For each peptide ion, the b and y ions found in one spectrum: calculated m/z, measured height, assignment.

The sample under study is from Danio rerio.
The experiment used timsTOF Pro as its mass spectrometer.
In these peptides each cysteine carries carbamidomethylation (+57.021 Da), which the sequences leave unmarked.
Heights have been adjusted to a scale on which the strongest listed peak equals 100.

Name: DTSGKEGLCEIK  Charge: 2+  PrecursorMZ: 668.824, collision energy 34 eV
260.197; 90 <y2+>
361.135; 46 <b4+>
389.239; 40 <y3+>
489.230; 54 <b5+>
549.270; 47 <y4+>
618.273; 29 <b6+>
662.354; 28 <y5+>
675.294; 58 <b7+>
719.376; 83 <y6+>
788.378; 43 <b8+>
848.418; 100 <y7+>
948.409; 26 <b9+>
976.513; 8 <y8+>
1033.535; 25 <y9+>
1077.452; 33 <b10+>
1120.567; 23 <y10+>
1190.536; 29 <b11+>

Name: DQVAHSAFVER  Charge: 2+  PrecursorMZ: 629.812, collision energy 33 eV
244.093; 17 <b2+>
304.162; 10 <y2+>
343.161; 45 <b3+>
403.230; 11 <y3+>
414.198; 13 <b4+>
550.298; 11 <y4+>
551.257; 13 <b5+>
621.336; 22 <y5+>
638.289; 5 <b6+>
708.367; 100 <y6+>
709.326; 6 <b7+>
845.426; 44 <y7+>
856.395; 2 <b8+>
916.464; 51 <y8+>
955.463; 3 <b9+>
1015.532; 10 <y9+>
1084.506; 9 <b10+>

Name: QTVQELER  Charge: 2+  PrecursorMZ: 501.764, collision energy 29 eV
230.114; 6 <b2+>
304.162; 27 <y2+>
329.182; 37 <b3+>
417.246; 91 <y3+>
546.288; 100 <y4+>
674.347; 33 <y5+>
773.415; 34 <y6+>
828.410; 28 <b7+>
874.463; 26 <y7+>